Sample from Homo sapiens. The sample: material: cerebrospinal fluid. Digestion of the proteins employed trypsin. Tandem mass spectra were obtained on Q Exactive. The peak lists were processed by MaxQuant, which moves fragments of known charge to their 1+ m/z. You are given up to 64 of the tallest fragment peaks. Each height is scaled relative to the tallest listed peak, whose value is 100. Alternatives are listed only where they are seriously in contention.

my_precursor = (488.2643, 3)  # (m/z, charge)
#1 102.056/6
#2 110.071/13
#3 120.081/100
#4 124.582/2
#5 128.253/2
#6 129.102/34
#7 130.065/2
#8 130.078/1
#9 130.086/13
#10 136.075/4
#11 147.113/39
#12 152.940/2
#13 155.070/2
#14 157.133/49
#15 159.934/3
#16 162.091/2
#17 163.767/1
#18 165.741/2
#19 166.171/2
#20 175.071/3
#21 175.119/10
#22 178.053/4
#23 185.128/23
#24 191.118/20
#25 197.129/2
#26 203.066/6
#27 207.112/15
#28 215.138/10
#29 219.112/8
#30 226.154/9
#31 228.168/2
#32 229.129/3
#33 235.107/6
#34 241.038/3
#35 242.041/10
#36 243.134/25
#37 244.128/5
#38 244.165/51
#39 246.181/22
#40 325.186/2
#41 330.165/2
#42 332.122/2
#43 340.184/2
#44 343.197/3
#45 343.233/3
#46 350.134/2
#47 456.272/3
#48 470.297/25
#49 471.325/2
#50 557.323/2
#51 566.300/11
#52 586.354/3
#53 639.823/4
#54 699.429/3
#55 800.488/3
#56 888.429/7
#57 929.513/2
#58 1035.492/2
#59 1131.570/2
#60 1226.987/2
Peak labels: {"imm E": 102.056, "imm F": 120.081, "y1-H2O": 129.102, "y1-NH3": 130.086, "y1": 147.113, "a2": 157.133, "SD-CO internal": 175.071, "b2": 185.128, "AF-CO internal": 191.118, "VP internal": 197.129, "SD internal": 203.066, "FS-CO internal": 207.112, "TL internal": 215.138, "AF internal": 219.112, "y2-H2O": 226.154, "KV internal": 228.168, "FS internal": 235.107, "DK internal": 244.128, "y2": 244.165, "TLD internal": 330.165, "FSD-H2O internal": 332.122, "DKV internal": 343.197, "y3": 343.233, "FSD internal": 350.134, "y8-H2O²⁺": 456.272, "y4": 471.325, "y10²⁺": 566.300, "y5": 586.354, "y11²⁺": 639.823, "y6": 699.429, "y7": 800.488, "y8": 929.513, "y10": 1131.570}
ID: LAFSDETLDKVPK (99%)
Elemental formula: C66H107N15O22; Calculated monoisotopic mass: 1461.7715 Da; Error: -0.3 ppm; Share of listed intensity explained: 74%; Bonds covered: 10 of 12; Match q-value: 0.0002; From protein: Spondin-1 (SPON1, Q9HCB6); Residues: 27-39; Protein's organism: Homo sapiens; Precursor neutral mass: 1461.771 Da; Cleavage: one end was not made by the enzyme